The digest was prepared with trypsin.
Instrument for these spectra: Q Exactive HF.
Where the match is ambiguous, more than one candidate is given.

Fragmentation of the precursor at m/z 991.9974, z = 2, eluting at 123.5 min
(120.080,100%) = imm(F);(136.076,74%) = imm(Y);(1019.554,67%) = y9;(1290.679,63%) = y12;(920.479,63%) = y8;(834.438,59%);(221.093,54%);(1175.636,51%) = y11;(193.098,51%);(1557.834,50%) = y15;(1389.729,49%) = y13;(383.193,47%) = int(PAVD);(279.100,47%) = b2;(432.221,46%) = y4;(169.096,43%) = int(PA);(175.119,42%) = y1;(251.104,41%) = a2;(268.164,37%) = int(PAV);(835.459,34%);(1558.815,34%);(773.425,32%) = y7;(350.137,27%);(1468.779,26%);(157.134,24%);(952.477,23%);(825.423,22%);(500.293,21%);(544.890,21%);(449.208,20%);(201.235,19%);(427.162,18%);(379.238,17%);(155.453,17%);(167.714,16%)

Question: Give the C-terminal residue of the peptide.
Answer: R, that is, arginine.

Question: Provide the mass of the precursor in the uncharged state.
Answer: Evaluating 2 × (m/z − 1.00728) gives 1981.980 Da.

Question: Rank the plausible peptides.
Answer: DYFPAVDGVVFLIDAADR
Conf.: very high

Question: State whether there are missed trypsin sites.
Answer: No, none.

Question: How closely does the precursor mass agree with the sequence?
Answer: The theoretical m/z is 991.9965, which gives an error of +0.9 ppm.

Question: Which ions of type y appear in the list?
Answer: y1, y4, y7, y8, y9, y11, y12, y13 and y15.